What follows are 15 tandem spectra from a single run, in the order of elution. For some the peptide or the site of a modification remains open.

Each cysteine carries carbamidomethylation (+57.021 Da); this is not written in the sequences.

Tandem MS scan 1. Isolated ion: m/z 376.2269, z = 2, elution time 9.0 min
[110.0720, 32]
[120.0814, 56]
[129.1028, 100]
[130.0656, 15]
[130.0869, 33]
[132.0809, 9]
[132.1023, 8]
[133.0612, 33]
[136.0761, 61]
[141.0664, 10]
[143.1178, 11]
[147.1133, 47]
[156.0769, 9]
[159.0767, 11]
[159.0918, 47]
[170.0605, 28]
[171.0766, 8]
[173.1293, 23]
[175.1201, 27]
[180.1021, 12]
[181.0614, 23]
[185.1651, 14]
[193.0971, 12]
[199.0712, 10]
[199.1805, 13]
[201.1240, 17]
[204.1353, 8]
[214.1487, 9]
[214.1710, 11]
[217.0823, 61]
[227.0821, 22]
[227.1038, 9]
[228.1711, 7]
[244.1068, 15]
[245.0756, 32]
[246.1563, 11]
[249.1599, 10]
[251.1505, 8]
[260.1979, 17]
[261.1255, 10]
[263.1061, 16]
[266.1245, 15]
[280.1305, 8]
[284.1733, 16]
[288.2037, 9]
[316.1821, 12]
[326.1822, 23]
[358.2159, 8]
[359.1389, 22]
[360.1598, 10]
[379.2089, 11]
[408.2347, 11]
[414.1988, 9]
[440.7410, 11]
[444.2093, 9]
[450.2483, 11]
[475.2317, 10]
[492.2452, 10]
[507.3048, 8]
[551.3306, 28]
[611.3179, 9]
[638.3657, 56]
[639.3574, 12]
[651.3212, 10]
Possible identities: {"LSGPLHK": "30%"}
Precursor neutral mass: 750.439 Da
Ion assignments: 110.0720: Imm-H, 129.1028: y1-H2O, 130.0869: y1-NH3, 147.1133: y1, 173.1293: a2, 201.1240: b2, 284.1733: y2, 551.3306: y5, 638.3657: y6

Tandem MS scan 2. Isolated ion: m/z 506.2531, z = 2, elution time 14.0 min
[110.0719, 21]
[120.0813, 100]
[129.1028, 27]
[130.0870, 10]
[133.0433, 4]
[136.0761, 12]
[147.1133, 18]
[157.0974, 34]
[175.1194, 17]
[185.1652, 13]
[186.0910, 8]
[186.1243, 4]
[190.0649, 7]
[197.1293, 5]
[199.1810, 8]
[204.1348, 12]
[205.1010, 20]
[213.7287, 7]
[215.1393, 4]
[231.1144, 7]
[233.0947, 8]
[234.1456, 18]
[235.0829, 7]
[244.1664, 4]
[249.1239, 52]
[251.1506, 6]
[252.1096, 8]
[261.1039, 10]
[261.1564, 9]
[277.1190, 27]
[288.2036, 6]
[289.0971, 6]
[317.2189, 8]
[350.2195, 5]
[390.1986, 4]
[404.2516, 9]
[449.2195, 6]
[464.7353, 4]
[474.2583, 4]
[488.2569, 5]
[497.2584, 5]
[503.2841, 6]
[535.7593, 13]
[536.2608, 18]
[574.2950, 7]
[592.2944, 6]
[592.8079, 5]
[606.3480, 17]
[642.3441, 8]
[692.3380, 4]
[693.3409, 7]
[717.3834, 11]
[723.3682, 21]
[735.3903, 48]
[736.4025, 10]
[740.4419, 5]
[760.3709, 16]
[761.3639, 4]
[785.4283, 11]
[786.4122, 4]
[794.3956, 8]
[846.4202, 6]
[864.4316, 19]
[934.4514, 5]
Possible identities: {"FEETTGISK": "98%"}
From protein: Bifunctional epoxide hydrolase 2 (ephx2, Q5PRC6)
Residues: 25-33
Precursor neutral mass: 1010.492 Da
Order not fixed by the main ion series: G6-I7
Ion assignments: 120.0813: Imm-F, 129.1028: y1-H2O, 130.0870: y1-NH3, 147.1133: y1, 234.1456: y2, 249.1239: a2, 277.1190: b2, 404.2516: y4, 606.3480: y6, 717.3834: y7-H2O, 735.3903: y7, 846.4202: y8-H2O, 864.4316: y8

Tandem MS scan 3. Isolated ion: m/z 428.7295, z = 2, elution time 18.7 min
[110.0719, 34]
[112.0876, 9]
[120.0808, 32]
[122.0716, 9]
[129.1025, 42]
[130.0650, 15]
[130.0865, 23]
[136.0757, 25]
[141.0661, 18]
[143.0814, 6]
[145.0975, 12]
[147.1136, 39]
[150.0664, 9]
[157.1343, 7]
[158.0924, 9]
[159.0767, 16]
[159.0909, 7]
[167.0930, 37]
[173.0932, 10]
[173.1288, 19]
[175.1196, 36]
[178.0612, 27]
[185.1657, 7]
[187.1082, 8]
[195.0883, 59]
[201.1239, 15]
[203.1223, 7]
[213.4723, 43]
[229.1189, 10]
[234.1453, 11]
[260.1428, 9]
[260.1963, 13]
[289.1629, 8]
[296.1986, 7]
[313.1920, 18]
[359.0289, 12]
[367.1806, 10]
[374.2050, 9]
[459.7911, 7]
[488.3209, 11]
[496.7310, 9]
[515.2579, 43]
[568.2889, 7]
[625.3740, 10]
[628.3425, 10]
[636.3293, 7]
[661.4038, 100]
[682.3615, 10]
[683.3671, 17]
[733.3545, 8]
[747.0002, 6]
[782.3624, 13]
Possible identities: {"LDIPENR": "55%"}
Precursor neutral mass: 855.444 Da
Ion assignments: 112.0876: Imm-R-NH3, 158.0924: y1-NH3, 175.1196: y1, 201.1239: a2, 229.1189: b2, 289.1629: y2, 515.2579: y4, 628.3425: y5

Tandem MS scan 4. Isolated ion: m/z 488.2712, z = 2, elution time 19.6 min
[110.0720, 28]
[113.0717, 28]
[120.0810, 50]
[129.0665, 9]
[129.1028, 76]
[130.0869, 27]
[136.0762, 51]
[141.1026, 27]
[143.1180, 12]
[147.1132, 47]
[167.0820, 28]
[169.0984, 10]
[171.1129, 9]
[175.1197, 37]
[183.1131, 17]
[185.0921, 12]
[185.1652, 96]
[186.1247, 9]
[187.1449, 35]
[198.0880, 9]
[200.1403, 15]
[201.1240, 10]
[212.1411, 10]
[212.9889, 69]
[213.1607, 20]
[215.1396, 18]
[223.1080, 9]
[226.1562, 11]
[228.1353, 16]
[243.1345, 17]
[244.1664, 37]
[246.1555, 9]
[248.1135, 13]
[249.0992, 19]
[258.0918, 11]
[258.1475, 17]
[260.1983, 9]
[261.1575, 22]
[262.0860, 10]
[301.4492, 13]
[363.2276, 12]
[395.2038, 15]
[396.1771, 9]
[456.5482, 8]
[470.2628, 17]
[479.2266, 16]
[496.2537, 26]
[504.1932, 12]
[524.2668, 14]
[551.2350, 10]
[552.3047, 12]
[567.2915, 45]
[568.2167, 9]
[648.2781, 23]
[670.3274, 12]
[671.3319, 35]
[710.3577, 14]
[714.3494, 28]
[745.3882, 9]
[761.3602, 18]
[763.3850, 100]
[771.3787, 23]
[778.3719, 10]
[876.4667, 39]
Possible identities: unidentified
Precursor neutral mass: 974.528 Da

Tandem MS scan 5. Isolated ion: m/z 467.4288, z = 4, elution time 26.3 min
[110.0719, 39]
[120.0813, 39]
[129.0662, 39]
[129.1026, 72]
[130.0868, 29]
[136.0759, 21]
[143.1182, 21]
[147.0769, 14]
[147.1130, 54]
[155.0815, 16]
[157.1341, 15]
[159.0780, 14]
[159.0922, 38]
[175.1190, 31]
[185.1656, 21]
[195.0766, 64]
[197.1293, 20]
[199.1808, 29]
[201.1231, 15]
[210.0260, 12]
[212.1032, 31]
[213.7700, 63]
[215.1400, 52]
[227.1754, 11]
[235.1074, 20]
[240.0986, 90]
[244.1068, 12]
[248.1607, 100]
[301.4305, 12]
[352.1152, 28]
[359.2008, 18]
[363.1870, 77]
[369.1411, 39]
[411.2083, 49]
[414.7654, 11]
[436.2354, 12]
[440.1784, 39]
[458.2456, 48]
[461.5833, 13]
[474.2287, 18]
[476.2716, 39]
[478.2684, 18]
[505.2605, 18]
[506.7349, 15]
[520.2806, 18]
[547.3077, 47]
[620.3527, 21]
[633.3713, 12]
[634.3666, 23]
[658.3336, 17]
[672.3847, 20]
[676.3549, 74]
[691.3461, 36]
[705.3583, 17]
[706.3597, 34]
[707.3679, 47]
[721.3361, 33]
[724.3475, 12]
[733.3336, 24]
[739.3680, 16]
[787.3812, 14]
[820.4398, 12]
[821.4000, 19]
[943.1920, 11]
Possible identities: unassigned
Precursor neutral mass: 1865.686 Da

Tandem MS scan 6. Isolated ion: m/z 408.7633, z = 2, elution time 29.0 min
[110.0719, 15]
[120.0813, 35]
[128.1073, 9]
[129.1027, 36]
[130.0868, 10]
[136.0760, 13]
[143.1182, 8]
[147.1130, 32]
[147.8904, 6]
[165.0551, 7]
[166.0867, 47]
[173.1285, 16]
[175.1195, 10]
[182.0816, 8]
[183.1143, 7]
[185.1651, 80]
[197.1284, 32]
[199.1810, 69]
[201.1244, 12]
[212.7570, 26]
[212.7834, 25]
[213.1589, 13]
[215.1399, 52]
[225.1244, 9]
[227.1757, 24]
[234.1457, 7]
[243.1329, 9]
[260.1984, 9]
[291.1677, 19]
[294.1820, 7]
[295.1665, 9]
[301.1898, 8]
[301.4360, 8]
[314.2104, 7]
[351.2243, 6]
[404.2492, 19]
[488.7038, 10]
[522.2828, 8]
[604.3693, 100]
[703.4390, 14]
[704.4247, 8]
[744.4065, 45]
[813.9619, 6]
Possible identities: {"LVSLIGSK": "95%"}
From protein: Proteasome subunit alpha type (psma1, Q6DGX8)
Residues: 108-115
Precursor neutral mass: 815.512 Da
Order not fixed by the main ion series: S3-L4
Ion assignments: 129.1027: y1-H2O, 130.0868: y1-NH3, 147.1130: y1, 185.1651: a2, 213.1589: b2, 234.1457: y2, 291.1677: y3, 314.2104: internal SLI, 404.2492: y4, 604.3693: y6, 703.4390: y7

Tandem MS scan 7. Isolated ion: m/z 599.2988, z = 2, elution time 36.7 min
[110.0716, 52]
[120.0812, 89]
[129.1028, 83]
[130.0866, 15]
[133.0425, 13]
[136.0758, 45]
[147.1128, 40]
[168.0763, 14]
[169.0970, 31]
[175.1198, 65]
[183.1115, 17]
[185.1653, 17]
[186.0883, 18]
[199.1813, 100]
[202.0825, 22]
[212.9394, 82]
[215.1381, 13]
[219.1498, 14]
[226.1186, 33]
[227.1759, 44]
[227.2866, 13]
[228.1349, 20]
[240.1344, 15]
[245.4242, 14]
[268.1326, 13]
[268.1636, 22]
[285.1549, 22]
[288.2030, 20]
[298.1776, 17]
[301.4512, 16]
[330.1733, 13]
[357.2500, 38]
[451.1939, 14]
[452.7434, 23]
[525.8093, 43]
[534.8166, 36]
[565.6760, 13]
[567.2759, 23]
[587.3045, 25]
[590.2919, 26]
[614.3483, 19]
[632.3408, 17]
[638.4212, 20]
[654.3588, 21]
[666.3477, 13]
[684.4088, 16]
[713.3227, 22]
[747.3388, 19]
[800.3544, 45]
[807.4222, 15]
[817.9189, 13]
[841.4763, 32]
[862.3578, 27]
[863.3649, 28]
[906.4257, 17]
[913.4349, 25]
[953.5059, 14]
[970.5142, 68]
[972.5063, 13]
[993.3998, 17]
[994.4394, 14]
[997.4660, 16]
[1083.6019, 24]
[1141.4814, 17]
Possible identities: {"QGVISDPYYR": "80%"}
Precursor neutral mass: 1196.583 Da
Ion assignments: 136.0758: Imm-Y, 168.0763: b2-H2O, 175.1198: y1, 186.0883: b2, 268.1326: b3-NH3, 285.1549: b3, 590.2919: precursor-H2O 2+, 713.3227: y5, 800.3544: y6, 913.4349: y7

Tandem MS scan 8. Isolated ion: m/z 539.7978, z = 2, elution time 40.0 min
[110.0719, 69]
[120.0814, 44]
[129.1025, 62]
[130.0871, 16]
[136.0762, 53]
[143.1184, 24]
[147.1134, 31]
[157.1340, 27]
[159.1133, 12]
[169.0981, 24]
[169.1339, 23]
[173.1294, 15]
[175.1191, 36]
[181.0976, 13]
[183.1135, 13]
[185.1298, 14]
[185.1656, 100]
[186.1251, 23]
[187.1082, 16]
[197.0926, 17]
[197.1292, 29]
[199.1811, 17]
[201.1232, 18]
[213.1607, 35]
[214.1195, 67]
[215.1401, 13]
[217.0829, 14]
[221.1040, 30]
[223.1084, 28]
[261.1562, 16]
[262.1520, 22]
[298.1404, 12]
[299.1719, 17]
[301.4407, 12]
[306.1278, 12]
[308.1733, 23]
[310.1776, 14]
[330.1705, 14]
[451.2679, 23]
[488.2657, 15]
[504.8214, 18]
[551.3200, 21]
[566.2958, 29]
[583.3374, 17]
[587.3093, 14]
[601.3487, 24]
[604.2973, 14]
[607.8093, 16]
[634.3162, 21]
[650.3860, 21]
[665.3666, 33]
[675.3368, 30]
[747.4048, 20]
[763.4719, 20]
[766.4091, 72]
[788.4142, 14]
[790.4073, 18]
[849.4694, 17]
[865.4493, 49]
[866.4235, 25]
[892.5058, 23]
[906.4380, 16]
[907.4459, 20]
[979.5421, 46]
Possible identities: {"VNVTVDYIR": "95%"}
From protein: Staphylococcal nuclease domain-containing protein 1 (snd1, Q7ZT42)
Residues: 417-425
Precursor neutral mass: 1077.581 Da
Order not fixed by the main ion series: V1-N2, Y7-I8
Ion assignments: 136.0762: Imm-Y, 175.1191: y1, 186.1251: a2, 197.0926: b2-NH3, 214.1195: b2, 451.2679: y3, 566.2958: y4, 665.3666: y5, 766.4091: y6

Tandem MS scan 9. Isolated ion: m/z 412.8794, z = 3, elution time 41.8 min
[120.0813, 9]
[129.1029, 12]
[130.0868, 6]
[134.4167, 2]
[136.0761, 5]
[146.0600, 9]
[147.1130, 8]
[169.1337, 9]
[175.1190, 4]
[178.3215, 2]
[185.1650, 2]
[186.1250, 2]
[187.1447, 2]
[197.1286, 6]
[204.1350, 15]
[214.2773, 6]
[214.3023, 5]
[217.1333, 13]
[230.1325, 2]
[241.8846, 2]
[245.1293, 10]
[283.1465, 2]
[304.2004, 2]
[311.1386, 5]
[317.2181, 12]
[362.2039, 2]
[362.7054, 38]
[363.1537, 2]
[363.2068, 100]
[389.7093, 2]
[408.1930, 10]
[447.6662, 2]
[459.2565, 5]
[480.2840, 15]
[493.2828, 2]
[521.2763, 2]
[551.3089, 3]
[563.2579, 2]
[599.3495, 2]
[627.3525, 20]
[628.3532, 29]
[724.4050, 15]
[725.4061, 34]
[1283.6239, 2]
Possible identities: unknown
Precursor neutral mass: 1235.616 Da

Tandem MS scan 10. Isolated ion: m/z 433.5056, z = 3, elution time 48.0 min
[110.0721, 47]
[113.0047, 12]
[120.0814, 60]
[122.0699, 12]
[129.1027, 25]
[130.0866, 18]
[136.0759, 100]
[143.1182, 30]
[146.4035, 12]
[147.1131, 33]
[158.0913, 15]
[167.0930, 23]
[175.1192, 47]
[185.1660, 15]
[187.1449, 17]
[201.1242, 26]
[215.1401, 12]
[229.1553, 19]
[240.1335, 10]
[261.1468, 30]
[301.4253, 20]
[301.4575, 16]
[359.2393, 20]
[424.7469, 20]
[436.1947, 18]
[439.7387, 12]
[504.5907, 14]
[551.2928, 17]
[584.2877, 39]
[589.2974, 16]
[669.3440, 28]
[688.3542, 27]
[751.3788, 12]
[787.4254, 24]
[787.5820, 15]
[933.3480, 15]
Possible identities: unknown
Precursor neutral mass: 1297.495 Da

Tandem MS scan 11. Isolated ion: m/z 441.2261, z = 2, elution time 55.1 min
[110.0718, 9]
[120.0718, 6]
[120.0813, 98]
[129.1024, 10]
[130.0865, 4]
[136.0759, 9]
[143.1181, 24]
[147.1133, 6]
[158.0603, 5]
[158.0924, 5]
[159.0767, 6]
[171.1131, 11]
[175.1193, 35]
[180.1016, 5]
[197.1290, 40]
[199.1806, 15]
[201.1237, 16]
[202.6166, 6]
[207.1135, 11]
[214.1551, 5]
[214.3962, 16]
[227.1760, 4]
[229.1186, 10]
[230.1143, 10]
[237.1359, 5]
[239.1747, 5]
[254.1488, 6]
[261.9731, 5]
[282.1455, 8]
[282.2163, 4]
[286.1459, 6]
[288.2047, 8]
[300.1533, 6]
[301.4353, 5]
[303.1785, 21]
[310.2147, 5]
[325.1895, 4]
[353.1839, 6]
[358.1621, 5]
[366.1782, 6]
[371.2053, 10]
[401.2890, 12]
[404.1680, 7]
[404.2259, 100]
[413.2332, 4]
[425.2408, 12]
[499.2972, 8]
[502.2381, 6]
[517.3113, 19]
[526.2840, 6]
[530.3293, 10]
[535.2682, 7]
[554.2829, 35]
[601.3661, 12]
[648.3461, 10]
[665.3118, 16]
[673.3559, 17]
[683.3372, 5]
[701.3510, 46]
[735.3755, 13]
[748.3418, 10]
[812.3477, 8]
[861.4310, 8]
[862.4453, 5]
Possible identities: no peptide assigned
Precursor neutral mass: 880.438 Da

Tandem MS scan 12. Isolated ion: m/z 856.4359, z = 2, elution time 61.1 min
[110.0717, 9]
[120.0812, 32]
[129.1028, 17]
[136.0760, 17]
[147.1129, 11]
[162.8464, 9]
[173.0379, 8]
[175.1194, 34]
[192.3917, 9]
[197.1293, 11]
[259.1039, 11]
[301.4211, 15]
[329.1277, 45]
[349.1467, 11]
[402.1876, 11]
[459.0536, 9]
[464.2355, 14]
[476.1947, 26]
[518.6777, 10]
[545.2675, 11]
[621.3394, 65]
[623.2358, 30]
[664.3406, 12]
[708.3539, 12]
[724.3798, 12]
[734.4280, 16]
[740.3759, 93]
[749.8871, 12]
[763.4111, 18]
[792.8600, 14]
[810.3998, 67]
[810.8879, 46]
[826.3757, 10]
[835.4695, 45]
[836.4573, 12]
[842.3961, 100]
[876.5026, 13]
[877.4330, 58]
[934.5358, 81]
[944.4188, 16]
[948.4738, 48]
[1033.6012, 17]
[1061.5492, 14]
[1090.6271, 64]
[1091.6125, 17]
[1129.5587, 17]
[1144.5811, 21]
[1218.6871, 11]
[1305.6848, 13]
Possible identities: {"FDGSSQGVVTLPSVYR": "99%"}
From protein: Zonadhesin, like isoform X1 (zanl, A0AC58FX22)
Residues: 4151-4166
Precursor neutral mass: 1710.857 Da
Order not fixed by the main ion series: F1-S5, P12-Y15
Ion assignments: 120.0812: Imm-F, 136.0760: Imm-Y, 175.1194: y1, 621.3394: y5, 734.4280: y6, 835.4695: y7, 934.5358: y8, 1033.6012: y9, 1090.6271: y10, 1218.6871: y11

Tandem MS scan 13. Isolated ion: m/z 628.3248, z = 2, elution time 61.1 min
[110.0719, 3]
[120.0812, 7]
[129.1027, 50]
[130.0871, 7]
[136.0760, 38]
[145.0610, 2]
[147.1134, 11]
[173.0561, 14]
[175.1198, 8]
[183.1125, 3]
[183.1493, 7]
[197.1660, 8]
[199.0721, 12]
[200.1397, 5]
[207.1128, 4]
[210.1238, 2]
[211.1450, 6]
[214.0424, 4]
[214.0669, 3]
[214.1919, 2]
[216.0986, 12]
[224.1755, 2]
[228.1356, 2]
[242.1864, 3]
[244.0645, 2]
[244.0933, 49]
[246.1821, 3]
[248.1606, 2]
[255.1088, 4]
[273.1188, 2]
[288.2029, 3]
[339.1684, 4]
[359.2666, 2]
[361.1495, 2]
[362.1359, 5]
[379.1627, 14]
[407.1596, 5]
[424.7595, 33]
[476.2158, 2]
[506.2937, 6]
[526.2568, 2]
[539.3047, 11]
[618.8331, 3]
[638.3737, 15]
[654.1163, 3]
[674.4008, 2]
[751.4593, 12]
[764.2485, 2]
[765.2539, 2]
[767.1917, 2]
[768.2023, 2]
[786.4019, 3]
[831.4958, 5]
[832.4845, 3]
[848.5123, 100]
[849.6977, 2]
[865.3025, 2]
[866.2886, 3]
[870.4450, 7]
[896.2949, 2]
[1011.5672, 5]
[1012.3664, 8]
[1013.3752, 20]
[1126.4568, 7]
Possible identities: unidentified
Precursor neutral mass: 1254.635 Da

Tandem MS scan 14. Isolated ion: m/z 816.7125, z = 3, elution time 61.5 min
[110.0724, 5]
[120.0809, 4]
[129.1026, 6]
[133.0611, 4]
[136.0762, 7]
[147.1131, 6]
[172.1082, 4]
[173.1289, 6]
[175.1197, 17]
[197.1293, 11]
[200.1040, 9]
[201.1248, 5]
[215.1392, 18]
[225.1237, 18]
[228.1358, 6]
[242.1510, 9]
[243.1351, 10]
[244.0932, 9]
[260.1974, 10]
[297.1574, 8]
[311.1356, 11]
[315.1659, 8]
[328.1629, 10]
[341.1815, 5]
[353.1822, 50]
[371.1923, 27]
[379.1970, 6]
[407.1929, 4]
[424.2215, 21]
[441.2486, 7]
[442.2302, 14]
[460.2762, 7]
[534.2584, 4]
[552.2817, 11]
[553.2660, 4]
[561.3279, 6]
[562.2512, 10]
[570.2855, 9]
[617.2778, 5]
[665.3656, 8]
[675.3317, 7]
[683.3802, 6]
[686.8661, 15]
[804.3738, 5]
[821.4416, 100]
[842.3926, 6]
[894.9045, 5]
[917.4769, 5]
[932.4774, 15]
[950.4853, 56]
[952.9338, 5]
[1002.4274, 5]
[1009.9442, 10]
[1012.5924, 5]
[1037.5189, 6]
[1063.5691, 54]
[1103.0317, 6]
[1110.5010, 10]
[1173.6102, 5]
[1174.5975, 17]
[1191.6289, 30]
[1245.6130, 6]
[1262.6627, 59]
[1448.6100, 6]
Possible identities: no reliable match
Precursor neutral mass: 2447.116 Da

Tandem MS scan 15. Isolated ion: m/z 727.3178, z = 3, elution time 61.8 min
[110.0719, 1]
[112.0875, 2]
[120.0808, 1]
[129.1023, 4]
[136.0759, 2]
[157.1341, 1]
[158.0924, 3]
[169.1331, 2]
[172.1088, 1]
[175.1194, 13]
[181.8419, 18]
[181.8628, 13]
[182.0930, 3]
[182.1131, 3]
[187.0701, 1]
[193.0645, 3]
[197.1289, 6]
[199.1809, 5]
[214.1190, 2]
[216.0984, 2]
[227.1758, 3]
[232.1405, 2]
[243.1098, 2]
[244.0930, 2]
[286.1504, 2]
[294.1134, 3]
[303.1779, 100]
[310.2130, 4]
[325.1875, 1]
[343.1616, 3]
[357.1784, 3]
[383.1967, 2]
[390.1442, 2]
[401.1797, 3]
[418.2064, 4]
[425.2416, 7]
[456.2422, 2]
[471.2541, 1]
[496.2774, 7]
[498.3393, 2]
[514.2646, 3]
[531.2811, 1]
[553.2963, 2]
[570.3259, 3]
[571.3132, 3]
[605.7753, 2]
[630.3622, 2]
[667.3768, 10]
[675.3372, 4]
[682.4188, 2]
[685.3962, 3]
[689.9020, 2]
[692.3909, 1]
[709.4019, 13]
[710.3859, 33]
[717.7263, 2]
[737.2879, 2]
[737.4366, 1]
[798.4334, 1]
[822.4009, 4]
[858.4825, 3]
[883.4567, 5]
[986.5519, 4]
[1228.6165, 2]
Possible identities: unidentified
Precursor neutral mass: 2178.932 Da

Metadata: This sample is of Danio rerio origin. The sample: material: gastrointestinal tract. Digestion was done with trypsin. Instrument = Q Exactive HF; fragmentation = HCD.